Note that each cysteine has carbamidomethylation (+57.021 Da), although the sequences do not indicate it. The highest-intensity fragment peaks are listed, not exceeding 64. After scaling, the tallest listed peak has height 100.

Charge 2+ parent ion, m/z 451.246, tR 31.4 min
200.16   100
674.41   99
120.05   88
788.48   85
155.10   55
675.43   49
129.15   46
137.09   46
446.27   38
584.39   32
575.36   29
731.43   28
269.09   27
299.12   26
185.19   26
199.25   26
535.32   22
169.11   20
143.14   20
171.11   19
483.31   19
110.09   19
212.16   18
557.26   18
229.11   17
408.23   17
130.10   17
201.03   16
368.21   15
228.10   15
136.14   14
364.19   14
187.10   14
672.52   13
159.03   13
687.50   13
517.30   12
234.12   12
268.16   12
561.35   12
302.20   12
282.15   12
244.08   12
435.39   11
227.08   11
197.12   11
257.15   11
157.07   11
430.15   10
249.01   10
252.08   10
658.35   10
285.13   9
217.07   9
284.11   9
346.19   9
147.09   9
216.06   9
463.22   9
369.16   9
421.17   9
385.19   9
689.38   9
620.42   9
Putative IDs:
* LGFTDVNK(+8) | 99%
Modifications: a heavy SILAC label on K8
Chemical formula: C34[13C]6H64N8[15N]2O13
Monoisotopic mass: 900.4796 Da
Share of listed intensity explained: 31%
Bonds covered: 7 of 7
From protein: Transmembrane 9 superfamily member 4 (TM9SF4, Q92544)
Protein positions: 169-176
Taxon: Homo sapiens
Stretches of unproven order: none
Fragment assignments: 120.05 -> imm. F, 788.48 -> y7, 155.10 -> y1, 137.09 -> y1-H2O, 584.39 -> y5, 731.43 -> y6, 269.09 -> y2, 143.14 -> a2, 171.11 -> b2, 483.31 -> y4, 368.21 -> y3

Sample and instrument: Origin (species): Homo sapiens. Conditions of this sample: strain: HEK293 Flp-In T-REx; material: whole cell lysate; medium: SILAC DMEM high glucose with 10% dialyzed FBS; time: 72 h after siRNA transfection; silac mix: TRABD siRNA versus non-targeting siRNA. Digested with trypsin. Note that the data were acquired on Orbitrap Ascend with HCD fragmentation. MS2 resolution: low (0.5 m/z tolerance).